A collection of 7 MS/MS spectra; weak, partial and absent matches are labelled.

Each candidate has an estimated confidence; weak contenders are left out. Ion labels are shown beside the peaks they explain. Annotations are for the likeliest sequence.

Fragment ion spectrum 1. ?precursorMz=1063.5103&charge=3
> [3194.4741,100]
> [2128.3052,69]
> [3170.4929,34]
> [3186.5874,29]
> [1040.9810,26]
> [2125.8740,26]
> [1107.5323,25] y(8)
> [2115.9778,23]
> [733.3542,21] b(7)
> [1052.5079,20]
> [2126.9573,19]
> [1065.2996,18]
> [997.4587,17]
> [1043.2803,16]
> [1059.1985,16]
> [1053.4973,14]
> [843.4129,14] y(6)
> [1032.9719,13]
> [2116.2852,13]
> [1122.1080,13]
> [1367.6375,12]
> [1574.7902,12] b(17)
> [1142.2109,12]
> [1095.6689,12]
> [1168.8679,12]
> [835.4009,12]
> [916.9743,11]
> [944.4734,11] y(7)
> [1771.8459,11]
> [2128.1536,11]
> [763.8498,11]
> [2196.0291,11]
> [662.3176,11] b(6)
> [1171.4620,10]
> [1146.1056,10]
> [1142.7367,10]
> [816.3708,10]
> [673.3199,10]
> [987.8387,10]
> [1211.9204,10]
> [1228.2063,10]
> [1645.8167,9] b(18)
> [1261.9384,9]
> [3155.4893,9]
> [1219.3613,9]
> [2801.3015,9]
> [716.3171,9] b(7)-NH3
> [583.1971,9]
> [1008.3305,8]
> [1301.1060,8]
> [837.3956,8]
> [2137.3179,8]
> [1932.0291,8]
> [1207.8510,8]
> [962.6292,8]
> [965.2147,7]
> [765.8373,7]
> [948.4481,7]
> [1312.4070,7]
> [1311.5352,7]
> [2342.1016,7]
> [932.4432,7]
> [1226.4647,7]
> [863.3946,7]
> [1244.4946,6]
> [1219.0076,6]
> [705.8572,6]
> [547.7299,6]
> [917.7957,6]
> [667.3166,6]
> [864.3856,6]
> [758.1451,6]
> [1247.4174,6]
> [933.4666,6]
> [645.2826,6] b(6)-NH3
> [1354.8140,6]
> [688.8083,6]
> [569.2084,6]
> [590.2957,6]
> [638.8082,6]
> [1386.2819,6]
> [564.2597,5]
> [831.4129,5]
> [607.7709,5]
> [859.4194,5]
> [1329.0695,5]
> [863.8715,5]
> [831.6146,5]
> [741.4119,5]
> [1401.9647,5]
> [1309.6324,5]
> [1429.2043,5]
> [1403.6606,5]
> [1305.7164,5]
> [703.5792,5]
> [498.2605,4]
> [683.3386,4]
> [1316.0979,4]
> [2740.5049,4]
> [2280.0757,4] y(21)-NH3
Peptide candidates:
- QAFTDVATGSLGQGLGAAC[Carbamidomethyl]GM[Oxidation]AYTGKYFDK[hydroxyisobutyryl] selected as M+1: speculative, 30%
- QAFTDVATGSLGQGLGAAC[Carbamidomethyl]GM[Oxidation]AYTGK[hydroxyisobutyryl]YFDK selected as M+1: speculative, 10%
The fragments leave the site open.
Precursor neutral mass: 3187.509 Da (M+1 peak)

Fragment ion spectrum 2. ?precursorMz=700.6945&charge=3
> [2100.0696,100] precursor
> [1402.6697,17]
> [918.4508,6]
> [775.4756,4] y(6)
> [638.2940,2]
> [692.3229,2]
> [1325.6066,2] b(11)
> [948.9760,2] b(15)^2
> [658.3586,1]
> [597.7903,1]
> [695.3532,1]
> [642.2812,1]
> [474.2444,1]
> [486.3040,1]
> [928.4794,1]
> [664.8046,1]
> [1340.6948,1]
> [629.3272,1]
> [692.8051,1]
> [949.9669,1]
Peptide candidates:
- RENPC[Carbamidomethyl]DAVVFHPK[hydroxyisobutyryl]FIGK: speculative, 30%
- RENPC[Carbamidomethyl]DAVVFHPKFIGK[hydroxyisobutyryl]: speculative, 5%
The fragments leave the site open.
Precursor neutral mass: 2099.062 Da

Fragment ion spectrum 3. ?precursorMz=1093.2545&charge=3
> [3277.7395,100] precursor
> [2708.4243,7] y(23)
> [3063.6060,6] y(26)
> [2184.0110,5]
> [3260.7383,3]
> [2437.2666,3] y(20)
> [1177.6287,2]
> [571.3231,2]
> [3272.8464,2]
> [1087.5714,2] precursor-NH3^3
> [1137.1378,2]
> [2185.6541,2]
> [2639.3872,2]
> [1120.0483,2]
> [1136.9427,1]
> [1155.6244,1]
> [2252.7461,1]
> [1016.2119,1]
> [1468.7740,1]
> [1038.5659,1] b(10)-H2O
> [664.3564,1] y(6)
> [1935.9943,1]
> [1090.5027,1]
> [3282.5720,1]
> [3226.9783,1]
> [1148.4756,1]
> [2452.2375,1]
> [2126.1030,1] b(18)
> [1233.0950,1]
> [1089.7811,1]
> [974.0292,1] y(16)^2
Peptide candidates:
- TIQNLASIQSFQIK[hydroxyisobutyryl]HSENILYVSSETIK: speculative, 35%
Precursor neutral mass: 3276.742 Da

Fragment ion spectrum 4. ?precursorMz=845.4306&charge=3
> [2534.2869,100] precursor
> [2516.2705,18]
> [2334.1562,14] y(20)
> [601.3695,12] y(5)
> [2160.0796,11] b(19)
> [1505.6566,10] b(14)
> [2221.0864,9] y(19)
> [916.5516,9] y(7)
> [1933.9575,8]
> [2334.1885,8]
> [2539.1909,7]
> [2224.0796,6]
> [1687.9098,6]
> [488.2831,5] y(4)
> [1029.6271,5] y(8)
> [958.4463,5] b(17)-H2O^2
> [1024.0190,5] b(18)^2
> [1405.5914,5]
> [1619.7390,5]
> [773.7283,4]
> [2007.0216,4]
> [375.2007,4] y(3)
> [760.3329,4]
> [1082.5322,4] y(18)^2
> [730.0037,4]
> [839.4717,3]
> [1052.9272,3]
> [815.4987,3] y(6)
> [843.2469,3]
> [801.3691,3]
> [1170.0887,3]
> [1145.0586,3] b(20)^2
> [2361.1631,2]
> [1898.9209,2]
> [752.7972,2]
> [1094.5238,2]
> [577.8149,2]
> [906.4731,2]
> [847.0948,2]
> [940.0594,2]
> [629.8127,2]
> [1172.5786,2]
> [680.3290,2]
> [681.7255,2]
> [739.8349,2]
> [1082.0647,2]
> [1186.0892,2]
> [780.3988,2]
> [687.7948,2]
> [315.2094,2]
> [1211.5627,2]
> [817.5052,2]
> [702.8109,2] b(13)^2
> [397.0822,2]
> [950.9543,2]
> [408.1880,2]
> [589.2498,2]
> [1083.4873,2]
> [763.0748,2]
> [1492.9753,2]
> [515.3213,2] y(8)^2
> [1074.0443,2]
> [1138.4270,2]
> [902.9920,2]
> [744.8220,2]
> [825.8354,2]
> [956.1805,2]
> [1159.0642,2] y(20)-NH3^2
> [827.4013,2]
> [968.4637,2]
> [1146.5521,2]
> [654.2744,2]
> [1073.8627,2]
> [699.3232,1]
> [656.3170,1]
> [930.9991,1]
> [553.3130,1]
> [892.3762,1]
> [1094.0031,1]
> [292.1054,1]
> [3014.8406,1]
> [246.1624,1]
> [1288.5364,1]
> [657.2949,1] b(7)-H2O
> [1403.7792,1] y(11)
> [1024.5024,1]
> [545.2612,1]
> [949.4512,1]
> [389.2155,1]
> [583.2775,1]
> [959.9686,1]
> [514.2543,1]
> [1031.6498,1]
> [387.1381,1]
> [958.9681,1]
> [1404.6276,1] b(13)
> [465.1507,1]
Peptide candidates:
- TVIGC[Carbamidomethyl]SGFHGDC[Carbamidomethyl]LTLTK[hydroxyisobutyryl]IIEAR: good, 90%
Molecular formula: C109H180N30O35S2
Precursor error: +1.2 ppm
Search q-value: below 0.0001
Precursor neutral mass: 2533.270 Da

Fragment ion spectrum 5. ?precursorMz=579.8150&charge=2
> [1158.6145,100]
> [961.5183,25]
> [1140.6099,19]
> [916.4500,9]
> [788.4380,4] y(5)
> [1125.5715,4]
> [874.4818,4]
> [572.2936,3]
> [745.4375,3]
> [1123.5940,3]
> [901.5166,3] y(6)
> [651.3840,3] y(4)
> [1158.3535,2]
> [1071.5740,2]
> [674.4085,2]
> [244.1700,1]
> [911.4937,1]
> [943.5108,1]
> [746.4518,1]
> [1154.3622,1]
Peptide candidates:
- EQLHK[hydroxyisobutyryl]YVR: speculative, 35%
Precursor neutral mass: 1157.615 Da

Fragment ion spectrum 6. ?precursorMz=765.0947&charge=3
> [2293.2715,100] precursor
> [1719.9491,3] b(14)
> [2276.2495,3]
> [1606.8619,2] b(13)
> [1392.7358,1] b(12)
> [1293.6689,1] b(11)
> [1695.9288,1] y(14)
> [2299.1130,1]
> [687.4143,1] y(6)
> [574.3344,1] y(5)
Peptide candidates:
- LAYLHSHKDEVVK[hydroxyisobutyryl]IQSLAR: tentative, 40%
Precursor neutral mass: 2292.262 Da

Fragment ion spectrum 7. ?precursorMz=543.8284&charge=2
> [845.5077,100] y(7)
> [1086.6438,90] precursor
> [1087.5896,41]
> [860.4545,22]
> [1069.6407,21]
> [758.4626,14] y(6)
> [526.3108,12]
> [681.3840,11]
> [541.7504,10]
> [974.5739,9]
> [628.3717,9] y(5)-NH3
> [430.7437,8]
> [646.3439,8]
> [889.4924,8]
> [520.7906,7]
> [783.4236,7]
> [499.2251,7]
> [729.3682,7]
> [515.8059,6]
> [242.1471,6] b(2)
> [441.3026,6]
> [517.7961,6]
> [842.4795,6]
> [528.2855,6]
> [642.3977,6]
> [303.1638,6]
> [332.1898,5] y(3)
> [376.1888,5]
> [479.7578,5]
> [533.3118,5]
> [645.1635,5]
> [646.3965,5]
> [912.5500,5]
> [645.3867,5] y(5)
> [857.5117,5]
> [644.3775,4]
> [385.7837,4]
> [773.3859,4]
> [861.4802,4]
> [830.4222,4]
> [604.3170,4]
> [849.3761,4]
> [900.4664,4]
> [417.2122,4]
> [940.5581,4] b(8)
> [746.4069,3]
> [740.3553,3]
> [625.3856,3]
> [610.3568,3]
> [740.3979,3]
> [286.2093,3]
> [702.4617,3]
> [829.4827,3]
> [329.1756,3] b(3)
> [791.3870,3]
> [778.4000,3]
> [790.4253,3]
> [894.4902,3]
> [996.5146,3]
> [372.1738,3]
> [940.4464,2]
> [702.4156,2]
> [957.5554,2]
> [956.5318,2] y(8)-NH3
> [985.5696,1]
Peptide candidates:
- LQSLLK[Lactyl]GQK: tentative, 50%
- IQSLQLKEK: speculative, 20%
The fragments do not clearly separate these candidates.
Precursor neutral mass: 1085.642 Da

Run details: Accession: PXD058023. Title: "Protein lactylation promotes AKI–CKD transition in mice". In terms of species, the sample is from Mus musculus. The digesting enzyme was trypsin. Measurements were performed with timsTOF Pro as the instrument. Peaks come from MaxQuant's processed lists, in which most multiply charged fragments are given as 1+.